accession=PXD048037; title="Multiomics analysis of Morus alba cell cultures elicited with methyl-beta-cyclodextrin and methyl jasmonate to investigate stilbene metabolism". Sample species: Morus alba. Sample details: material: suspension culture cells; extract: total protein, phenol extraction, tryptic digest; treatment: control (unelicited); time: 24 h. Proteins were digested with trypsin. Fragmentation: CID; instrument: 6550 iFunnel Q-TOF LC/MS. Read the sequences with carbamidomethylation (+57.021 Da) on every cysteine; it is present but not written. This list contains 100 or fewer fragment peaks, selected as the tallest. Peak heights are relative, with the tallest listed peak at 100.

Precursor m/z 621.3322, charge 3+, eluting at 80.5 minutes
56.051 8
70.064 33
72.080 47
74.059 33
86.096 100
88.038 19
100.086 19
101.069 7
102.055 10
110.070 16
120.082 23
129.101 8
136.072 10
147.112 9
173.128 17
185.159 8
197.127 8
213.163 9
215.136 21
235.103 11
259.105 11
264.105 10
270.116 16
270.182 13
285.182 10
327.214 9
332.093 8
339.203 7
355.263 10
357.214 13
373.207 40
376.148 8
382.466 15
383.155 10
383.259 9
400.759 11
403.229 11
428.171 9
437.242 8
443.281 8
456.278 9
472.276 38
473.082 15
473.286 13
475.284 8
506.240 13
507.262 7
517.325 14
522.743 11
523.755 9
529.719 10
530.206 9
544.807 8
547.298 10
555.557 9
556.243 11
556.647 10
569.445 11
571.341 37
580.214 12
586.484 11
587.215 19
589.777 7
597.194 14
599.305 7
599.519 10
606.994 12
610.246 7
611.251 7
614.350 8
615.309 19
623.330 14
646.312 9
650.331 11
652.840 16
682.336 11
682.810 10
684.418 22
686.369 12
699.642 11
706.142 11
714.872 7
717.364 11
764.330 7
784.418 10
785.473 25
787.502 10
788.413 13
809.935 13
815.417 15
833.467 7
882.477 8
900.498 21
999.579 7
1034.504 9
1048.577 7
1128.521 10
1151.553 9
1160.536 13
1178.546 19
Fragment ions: 70.064 is imm(P), 72.080 is imm(V), 74.059 is y(1)++, 86.096 is imm(L/I), 88.038 is imm(D), 102.055 is imm(E), 120.082 is imm(F), 129.101 is y(1)-H2O, 147.112 is y(1), 270.182 is b(3), 357.214 is int(GVLS), 373.207 is y(3), 383.259 is b(4), 472.276 is y(4), 571.341 is y(5), 684.418 is y(6), 686.369 is b(7), 785.473 is y(7), 815.417 is b(8), 882.477 is y(8)-H2O, 900.498 is y(8), 1160.536 is b(11)-H2O, 1178.546 is b(11)
First choice: LGVLSSEEFDTLVVPEK
Probability correct: 99%
Elemental formula: C84H136N18O29; Calculated monoisotopic mass: 1860.9721 Da; Error: +1.5 ppm; Bond coverage: 11 of 16; From protein: fumarate hydratase (L484_007482, W9RTY2); Position in protein: 472-488; Neutral mass: 1860.975 Da